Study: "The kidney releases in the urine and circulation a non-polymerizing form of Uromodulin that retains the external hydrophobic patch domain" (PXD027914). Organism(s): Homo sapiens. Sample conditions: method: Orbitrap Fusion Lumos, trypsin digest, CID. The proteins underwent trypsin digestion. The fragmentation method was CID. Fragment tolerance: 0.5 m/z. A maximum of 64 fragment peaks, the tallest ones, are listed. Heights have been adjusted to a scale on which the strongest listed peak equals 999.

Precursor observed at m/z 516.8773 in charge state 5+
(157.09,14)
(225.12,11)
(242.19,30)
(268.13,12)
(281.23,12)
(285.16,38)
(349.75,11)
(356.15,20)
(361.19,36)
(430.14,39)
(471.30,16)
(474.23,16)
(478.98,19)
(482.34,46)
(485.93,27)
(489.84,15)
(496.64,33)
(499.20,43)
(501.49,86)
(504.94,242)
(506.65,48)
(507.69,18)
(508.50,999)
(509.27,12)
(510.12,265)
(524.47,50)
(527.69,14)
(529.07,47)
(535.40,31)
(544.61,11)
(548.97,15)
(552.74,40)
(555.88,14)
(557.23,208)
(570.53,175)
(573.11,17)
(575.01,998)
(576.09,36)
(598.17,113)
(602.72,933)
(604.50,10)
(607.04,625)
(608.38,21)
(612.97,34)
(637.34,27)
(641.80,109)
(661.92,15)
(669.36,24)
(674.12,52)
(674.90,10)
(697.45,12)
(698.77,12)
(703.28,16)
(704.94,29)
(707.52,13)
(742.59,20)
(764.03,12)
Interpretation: (+43.01)-LQAIEHELHELGLLKDHSLEGR
Match probability: 75%
Runners-up: n/a
Fragment annotation:
* 361.19 = y3 +EGR
* 612.97 = y11(2+)
* 669.36 = y12(2+) +L
* 285.16 = b2 +(+43.01)-LQ
* 598.17 = b5 +AIE